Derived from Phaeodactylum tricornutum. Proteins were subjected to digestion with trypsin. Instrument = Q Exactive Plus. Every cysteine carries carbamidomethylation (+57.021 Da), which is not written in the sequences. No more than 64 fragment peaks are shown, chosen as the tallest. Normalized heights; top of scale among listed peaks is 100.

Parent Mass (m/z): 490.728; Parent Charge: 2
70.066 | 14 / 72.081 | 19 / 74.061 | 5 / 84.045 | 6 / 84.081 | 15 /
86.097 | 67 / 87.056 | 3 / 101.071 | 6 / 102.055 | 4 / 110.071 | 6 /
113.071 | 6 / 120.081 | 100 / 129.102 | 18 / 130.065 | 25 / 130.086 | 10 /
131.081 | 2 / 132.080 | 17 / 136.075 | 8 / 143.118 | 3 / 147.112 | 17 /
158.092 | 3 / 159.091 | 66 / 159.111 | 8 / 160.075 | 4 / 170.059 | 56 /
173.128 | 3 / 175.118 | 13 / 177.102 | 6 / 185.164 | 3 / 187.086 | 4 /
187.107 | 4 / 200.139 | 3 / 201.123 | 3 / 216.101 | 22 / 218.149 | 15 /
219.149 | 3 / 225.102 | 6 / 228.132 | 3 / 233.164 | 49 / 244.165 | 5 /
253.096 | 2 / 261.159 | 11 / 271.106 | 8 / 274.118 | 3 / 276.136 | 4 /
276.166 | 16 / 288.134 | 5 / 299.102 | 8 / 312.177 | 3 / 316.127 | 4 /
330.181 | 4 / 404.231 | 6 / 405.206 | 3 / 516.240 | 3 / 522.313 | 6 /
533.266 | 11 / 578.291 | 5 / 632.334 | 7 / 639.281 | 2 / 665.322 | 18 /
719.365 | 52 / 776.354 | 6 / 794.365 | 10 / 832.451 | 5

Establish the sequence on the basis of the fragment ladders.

A precursor at m/z 490.728 with charge 2+ means a neutral mass of 979.441 Da.

y ladder from the C-terminus, baseline water + proton = 19.018:
y1 147.112: +128.094 = K
y2 218.149: +71.037 = A
y3 404.231: +186.082 = W
y5 578.291: +174.060 = a mass that would fit S + S
y6 665.322: +87.031 = S
y7 794.365: +129.043 = E
The gap from the last y ion to the whole peptide (MH+) is 186.08, which corresponds to W

These steps get as far as WES<gap 174.060>WAK, leaving the gaps open.

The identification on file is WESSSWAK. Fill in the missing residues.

174.060 Da is SS, whose residues add up to 174.064.
Its calculated mass is 979.440 Da, and the precursor gives 979.441.

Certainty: 99%
Annotation: 147.112 -> y1, 218.149 -> y2, 404.231 -> y3, 578.291 -> y5, 665.322 -> y6, 794.365 -> y7, 316.127 -> b2, 129.102 -> y1-H2O, 130.086 -> y1-NH3, 200.139 -> y2-H2O, 201.123 -> y2-NH3, 776.354 -> y7-H2O, 288.134 -> a2, 84.045 -> Imm-E-H2O, 84.081 -> Imm-K-NH3, 102.055 -> Imm-E, 159.091 -> Imm-W
Looks chimeric with: FLSVQETR [z=2] - 175.118 -> y1, 261.159 -> b2, 276.166 -> y2, 405.206 -> y3, 533.266 -> y4, 632.334 -> y5, 719.365 -> y6, 832.451 -> y7